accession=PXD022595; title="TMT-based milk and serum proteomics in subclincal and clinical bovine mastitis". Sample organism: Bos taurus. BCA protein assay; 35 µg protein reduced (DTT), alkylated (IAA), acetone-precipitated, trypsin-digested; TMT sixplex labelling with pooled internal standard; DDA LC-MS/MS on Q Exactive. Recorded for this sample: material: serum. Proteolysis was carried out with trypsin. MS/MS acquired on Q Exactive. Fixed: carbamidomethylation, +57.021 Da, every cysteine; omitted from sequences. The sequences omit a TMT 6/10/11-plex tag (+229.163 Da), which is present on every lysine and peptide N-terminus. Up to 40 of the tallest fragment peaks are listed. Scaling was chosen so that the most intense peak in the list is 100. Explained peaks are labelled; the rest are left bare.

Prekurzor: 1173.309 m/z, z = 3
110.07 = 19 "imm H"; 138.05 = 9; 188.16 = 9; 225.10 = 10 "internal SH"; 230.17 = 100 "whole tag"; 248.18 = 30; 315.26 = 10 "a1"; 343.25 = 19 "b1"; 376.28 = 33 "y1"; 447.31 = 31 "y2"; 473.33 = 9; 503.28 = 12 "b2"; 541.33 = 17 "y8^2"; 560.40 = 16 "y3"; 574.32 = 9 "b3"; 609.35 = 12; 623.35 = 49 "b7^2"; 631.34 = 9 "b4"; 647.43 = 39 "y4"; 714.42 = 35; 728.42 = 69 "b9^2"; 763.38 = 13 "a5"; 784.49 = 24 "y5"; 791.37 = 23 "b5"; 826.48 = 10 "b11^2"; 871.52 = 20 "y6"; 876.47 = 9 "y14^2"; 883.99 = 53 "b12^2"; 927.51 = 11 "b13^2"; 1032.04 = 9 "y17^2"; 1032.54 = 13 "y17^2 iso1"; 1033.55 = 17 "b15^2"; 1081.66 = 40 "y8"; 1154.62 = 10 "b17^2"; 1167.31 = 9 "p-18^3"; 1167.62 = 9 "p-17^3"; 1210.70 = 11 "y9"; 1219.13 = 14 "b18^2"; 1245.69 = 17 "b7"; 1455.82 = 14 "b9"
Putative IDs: {"LCAGCPKPIPVDSPDLEEPLSHSIAK": "secure, 99%"}
Modifications: only the fixed ones | Chemical formula: C147[13C]12H260N35[15N]3O46S2 | Monoisotopic mass: 3516.8929 Da | Matched intensity: 88% | Bond coverage: 19 of 25 | Organism: Bos taurus | Precursor neutral mass: 3516.905 Da